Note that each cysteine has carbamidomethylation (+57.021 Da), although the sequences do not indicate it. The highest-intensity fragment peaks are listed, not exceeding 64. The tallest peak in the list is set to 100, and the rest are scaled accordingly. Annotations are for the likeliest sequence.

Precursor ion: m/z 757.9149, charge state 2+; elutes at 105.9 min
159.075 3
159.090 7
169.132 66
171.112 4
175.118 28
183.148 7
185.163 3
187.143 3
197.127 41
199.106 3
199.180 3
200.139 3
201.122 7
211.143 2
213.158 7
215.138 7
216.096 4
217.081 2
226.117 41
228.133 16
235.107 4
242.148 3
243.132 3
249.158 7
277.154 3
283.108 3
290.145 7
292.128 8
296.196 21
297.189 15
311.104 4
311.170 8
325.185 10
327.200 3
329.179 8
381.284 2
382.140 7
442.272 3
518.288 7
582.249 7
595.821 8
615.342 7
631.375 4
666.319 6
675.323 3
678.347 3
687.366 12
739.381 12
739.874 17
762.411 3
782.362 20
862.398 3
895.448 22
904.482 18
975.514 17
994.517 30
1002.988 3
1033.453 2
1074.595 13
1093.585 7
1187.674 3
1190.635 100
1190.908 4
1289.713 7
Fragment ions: 175.118 = y1; 290.145 = y2; 582.249 = y4; 782.362 = y6; 895.448 = y7; 994.517 = y8; 1093.585 = y9; 1190.635 = y10; 595.821 = y10++; 1289.713 = y11; 226.117 = b3; 325.185 = b4; 297.189 = a4; 169.132 = int. PV-CO; 185.163 = int. VI-CO; 187.143 = int. IT-CO; 197.127 = int. PV; 201.122 = int. TV; 213.158 = int. VI; 215.138 = int. IT; 296.196 = int. VPV
First choice: GAPVPVVITVYEDR
Estimated confidence: 99%
Not ruled out: none in contention
Mods: none
Precursor mass error: +0.8 ppm
Share of listed intensity explained: 64%
Bond coverage: 9 of 13
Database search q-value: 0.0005
Precursor neutral mass: 1513.815 Da

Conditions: The digest was prepared with trypsin. The instrument was Q Exactive, and the fragmentation method was HCD.